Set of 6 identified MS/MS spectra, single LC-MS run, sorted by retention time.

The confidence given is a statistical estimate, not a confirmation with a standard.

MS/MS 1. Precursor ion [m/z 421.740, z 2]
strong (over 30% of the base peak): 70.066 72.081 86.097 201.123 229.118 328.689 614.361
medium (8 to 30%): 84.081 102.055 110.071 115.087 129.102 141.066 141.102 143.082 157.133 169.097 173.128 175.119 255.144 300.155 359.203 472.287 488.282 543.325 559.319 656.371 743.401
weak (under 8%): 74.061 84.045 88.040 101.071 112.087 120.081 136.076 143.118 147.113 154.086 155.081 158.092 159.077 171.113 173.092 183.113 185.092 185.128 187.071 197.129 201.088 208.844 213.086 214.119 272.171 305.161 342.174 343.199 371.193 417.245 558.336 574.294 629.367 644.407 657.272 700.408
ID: VEAAISPR
Estimated confidence: 0.99
Explained peaks: 70.066 -> immonium P | 72.081 -> immonium V | 84.045 -> immonium E-H2O | 86.097 -> immonium L/I | 102.055 -> immonium E | 112.087 -> immonium R-NH3 | 115.087 -> int. AA-CO | 143.082 -> int. AA | 157.133 -> int. AI-CO | 158.092 -> y1-NH3 | 173.092 -> int. EA-CO | 175.119 -> y1 | 185.092 -> int. SP | 185.128 -> int. AI | 201.088 -> int. EA | 201.123 -> a2 | 229.118 -> b2 | 255.144 -> y2-NH3 | 272.171 -> y2 | 300.155 -> b3 | 342.174 -> y3-NH3 | 343.199 -> a4 | 359.203 -> y3 | 371.193 -> b4 | 472.287 -> y4 | 543.325 -> y5 | 614.361 -> y6 | 743.401 -> y7

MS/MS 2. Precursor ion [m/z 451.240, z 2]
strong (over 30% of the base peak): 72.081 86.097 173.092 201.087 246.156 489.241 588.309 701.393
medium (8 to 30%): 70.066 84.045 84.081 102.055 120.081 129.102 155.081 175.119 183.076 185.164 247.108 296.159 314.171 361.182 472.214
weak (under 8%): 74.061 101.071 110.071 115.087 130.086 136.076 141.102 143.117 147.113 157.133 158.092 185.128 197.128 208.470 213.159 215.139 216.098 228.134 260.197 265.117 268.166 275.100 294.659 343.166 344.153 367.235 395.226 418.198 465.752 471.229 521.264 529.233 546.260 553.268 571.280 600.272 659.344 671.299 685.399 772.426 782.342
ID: EALVQDAR
Estimated confidence: 0.99
Explained peaks: 72.081 -> immonium V | 84.045 -> immonium E-H2O | 86.097 -> immonium L/I | 101.071 -> immonium Q | 102.055 -> a1 | 157.133 -> int. AL-CO | 158.092 -> y1-NH3 | 173.092 -> a2 | 175.119 -> y1 | 183.076 -> b2-H2O | 185.128 -> int. AL | 185.164 -> int. LV-CO | 201.087 -> b2 | 213.159 -> int. LV | 228.134 -> int. VQ | 246.156 -> y2 | 294.659 -> y5 2+ | 296.159 -> b3-H2O | 314.171 -> b3 | 344.153 -> y3-NH3 | 361.182 -> y3 | 395.226 -> b4-H2O | 471.229 -> y4-H2O | 472.214 -> y4-NH3 | 489.241 -> y4 | 571.280 -> y5-NH3 | 588.309 -> y5 | 701.393 -> y6 | 772.426 -> y7

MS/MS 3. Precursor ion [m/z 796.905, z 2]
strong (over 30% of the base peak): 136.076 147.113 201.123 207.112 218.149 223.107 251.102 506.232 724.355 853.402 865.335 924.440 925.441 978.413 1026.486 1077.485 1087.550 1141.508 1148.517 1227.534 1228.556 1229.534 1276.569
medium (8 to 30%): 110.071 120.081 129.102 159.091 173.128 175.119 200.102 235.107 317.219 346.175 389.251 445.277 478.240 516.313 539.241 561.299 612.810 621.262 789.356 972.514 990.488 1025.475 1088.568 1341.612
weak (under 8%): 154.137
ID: [Gln->pyro-Glu]-QGSLHDEDLVAQVAK
Estimated confidence: 0.90
Explained peaks: 110.071 -> immonium H | 129.102 -> y1-H2O | 147.113 -> y1 | 200.102 -> int. AQ | 201.123 -> y2-NH3 | 218.149 -> y2 | 317.219 -> y3 | 445.277 -> y4 | 478.240 -> a5 | 506.232 -> b5 | 516.313 -> y5 | 539.241 -> b10 2+ | 612.810 -> y11 2+ | 621.262 -> b6 | 865.335 -> b8 | 978.413 -> b9 | 1077.485 -> b10 | 1087.550 -> y10 | 1148.517 -> b11 | 1276.569 -> b12
Likely co-fragmented peptide: YSISDTAEYGDLTR, 2+, precursor 795.87. Ions: 175.119 -> y1 | 251.102 -> b2 | 389.251 -> y3 | 561.299 -> y5 | 724.355 -> y6 | 853.402 -> y7 | 924.440 -> y8

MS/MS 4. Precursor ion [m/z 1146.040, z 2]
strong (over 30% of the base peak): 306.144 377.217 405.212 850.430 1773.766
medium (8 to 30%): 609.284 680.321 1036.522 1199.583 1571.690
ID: SAFVISDDQEYSVGLADAFEK
Estimated confidence: 0.90
Explained peaks: 306.144 -> b3 | 377.217 -> a4 | 405.212 -> b4 | 609.284 -> y5 | 680.321 -> y6 | 850.430 -> y8 | 1036.522 -> y10 | 1199.583 -> y11 | 1571.690 -> y14 | 1773.766 -> y16

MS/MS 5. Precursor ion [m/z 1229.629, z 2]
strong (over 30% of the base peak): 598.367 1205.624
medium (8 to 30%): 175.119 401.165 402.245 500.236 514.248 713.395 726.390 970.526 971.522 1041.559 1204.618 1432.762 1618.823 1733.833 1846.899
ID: VEGDVLLDGENIYASAVDPVQVR
Estimated confidence: 0.90
Explained peaks: 175.119 -> y1 | 401.165 -> b4 | 402.245 -> y3 | 500.236 -> b5 | 598.367 -> y5 | 713.395 -> y6 | 726.390 -> b7 | 970.526 -> y9 | 1041.559 -> y10 | 1204.618 -> y11

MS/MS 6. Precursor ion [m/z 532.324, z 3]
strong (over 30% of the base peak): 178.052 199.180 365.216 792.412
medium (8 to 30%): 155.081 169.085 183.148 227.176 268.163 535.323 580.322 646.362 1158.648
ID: ILPIPGLVEQGIAFK
Estimated confidence: 0.90
Explained peaks: 155.081 -> int. PG | 199.180 -> a2 | 227.176 -> b2 | 268.163 -> y5 2+ | 365.216 -> y3 | 535.323 -> y5 | 646.362 -> y6-NH3 | 792.412 -> y7 | 1158.648 -> y11

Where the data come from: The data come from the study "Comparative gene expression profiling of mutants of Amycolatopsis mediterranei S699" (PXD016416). Species sampled: Amycolatopsis mediterranei S699. Proteome profiling compares wild type Amycolatopsis mediterranei S699 with the mutant DCO#34, which produces 24-desmethylrifamycin B, at 42 h and 96 h of growth to study how rifamycin and its analog are made. A strain that does not produce the analog serves as negative control. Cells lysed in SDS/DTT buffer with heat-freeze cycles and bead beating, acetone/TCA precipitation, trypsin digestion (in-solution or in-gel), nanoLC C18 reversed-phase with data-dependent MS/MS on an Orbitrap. Sample details: material: cells. The protease used was trypsin. For these measurements the instrument was Q Exactive.